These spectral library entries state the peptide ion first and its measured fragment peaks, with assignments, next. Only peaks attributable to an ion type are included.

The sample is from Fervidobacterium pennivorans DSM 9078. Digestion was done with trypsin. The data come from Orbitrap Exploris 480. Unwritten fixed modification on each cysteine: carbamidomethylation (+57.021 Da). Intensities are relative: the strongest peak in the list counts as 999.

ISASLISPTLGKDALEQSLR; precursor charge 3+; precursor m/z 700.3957
159.077 : 101 int(SA)
173.129 : 686 a2
175.119 : 265 y1
183.113 : 468 b2-H2O
186.124 : 120 int(GK)
199.108 : 120 int(PT)
201.123 : 674 b2
215.140 : 236 int(TL)
228.098 : 144 int(SAS-H2O)
246.109 : 170 int(SAS)
254.150 : 470 b3-H2O
272.161 : 194 b3
294.181 : 132 int(PTL-H2O)
296.198 : 86 int(SLI-H2O)
312.193 : 113 int(PTL)
314.207 : 150 int(SLI)
341.181 : 425 b4-H2O
359.190 : 288 b4
444.280 : 92 a5
454.265 : 190 b5-H2O
472.275 : 128 b5
503.293 : 145 y4
632.338 : 167 y5
705.392 : 93 y13-H2O(2+)
714.396 : 999 y13(2+)
745.421 : 100 y6
748.913 : 86 y14-H2O(2+)
749.409 : 109 y14-NH3(2+)
757.911 : 968 y14(2+)
814.455 : 447 y15(2+)
816.461 : 285 y7
870.991 : 263 y16(2+)
914.520 : 289 y17(2+)
931.490 : 380 y8
950.031 : 222 y18(2+)
993.542 : 276 y19(2+)
994.044 : 405 y19(2+) iso1
1059.572 : 167 y9
1116.598 : 761 y10
1229.688 : 185 y11
1330.736 : 101 y12
1427.784 : 598 y13
1514.818 : 353 y14
Confidence: confident